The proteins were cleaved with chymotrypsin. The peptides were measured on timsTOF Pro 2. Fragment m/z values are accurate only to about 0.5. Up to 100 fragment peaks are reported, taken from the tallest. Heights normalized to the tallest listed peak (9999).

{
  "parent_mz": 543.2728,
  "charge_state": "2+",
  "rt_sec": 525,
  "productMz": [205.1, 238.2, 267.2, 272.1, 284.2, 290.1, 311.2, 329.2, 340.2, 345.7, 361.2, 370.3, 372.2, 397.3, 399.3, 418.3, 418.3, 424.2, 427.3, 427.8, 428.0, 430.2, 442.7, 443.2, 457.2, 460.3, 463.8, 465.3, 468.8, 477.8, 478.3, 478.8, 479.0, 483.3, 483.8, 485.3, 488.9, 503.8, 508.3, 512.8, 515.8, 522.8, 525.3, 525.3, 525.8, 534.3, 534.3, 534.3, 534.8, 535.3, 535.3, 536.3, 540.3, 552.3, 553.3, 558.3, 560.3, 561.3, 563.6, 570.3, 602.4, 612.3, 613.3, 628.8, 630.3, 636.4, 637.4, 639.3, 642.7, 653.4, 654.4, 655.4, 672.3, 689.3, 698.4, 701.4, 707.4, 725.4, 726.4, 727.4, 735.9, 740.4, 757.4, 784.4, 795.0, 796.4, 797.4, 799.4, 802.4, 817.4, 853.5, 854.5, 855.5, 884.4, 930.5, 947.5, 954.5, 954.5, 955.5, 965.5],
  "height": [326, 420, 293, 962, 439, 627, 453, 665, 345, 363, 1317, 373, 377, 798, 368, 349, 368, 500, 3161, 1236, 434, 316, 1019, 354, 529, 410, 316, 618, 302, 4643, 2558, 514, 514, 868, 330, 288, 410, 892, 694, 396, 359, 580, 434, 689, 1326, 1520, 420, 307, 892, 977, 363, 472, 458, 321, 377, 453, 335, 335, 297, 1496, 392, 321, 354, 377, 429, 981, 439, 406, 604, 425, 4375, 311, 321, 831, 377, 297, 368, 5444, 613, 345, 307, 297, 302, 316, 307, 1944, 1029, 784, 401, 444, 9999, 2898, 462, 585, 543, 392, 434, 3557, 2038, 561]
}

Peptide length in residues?
A total of 10 residues.

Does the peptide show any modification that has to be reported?
None.

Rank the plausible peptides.
MTGAAEQIKH
P(correct): 0.99
Alternatives: none in contention

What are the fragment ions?
205.1 -> a2 | 267.2 -> y2-NH3 | 272.1 -> b3-H2O | 284.2 -> y2 | 290.1 -> b3 | 361.2 -> b4 | 397.3 -> y3 | 427.3 -> y8++ | 477.8 -> y9++ | 508.3 -> y4-NH3 | 525.3 -> y4 | 534.3 -> p-H2O++ | 561.3 -> b6 | 636.4 -> y5-H2O | 654.4 -> y5 | 655.4 -> y5 13C | 672.3 -> b7-NH3 | 689.3 -> b7 | 707.4 -> y6-H2O | 725.4 -> y6 | 726.4 -> y6 13C | 784.4 -> b8-H2O | 796.4 -> y7 | 797.4 -> y7 13C | 802.4 -> b8 | 853.5 -> y8 | 854.5 -> y8 13C | 930.5 -> b9 | 954.5 -> y9 | 955.5 -> y9 13C

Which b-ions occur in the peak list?
b3, b4, b6, b7, b8 and b9.